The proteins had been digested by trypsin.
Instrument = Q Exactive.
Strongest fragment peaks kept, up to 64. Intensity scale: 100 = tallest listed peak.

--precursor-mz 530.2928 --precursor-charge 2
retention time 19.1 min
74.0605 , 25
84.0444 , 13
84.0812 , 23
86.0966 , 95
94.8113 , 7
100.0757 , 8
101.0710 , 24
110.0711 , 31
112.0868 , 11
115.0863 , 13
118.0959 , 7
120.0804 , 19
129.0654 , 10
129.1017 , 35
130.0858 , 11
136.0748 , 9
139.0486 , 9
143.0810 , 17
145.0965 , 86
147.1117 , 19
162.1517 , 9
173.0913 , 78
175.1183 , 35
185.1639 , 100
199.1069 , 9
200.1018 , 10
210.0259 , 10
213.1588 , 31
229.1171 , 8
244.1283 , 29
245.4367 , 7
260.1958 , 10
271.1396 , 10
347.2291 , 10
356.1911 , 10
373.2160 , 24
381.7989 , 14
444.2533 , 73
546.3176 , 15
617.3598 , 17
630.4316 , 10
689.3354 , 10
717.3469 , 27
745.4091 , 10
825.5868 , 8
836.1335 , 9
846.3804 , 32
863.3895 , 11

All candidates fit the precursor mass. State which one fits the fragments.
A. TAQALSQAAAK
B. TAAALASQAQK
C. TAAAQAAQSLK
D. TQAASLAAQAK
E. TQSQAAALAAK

The answer is TAAAQAAQSLK, option C.

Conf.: high, 99%
What each peak is: [(147.1117, "y1+"), (260.1958, "y2+"), (347.2291, "y3+"), (546.3176, "y5+"), (617.3598, "y6+"), (745.4091, "y7+"), (373.2160, "y7++"), (444.2533, "y9++"), (173.0913, "b2+"), (244.1283, "b3+"), (129.1017, "y1-H2O+"), (130.0858, "y1-NH3+"), (74.0605, "a1+"), (145.0965, "a2+"), (115.0863, "internal-AA-CO"), (143.0810, "internal-AA"), (200.1018, "internal-AQ"), (271.1396, "internal-AAQ"), (84.0444, "imm(Q-NH3)"), (84.0812, "imm(K-NH3)"), (86.0966, "imm(L/I)"), (101.0710, "imm(Q)")]